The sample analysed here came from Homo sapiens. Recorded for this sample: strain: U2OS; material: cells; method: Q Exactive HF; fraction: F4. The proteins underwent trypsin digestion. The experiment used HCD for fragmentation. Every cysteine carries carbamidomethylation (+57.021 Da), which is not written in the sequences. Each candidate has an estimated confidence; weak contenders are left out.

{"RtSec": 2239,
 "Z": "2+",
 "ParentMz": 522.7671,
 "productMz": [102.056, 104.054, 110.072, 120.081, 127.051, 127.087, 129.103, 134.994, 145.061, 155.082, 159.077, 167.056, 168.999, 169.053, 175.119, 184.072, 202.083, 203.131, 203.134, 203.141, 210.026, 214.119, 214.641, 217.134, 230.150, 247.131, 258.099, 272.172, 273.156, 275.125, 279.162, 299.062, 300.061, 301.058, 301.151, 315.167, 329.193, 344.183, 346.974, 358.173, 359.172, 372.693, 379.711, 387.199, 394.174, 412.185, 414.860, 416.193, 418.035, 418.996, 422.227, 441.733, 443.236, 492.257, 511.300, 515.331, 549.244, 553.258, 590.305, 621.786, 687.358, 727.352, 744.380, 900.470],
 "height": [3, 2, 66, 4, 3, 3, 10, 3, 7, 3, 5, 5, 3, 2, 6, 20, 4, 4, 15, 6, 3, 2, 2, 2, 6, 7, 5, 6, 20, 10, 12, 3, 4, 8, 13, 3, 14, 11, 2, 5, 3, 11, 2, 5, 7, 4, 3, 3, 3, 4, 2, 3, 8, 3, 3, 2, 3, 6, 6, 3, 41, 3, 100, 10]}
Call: [+43.0058]-TGVGPFNPGR
Confidence: very high
Molecular formula: C45H69N15O14; Monoisotopic mass: 1043.5148 Da; Precursor error: +4.6 ppm; Matched intensity: 54%; Backbone bonds with an ion: 8 of 9; Protein match: Zinc finger MYM-type protein 2 (ZMYM2, Q9UBW7); Residues: 254-263; Organism: Homo sapiens; Measured neutral mass: 1043.520 Da; Order not shown by the fragments: P8-G9
Peak assignments: [(175.119, "y1"), (329.193, "y3"), (443.236, "y4"), (590.305, "y5"), (687.358, "y6"), (344.183, "y6^2+"), (744.380, "y7"), (372.693, "y7^2+"), (422.227, "y8^2+"), (900.470, "y9"), (145.061, "b1"), (202.083, "b2"), (301.151, "b3"), (358.173, "b4"), (727.352, "y7-NH3"), (184.072, "b2-H2O"), (273.156, "a3"), (127.087, "int. GP-CO"), (155.082, "int. GP"), (214.119, "int. GVG"), (359.172, "int. PFN"), (416.193, "int. GPFN"), (120.081, "imm F")]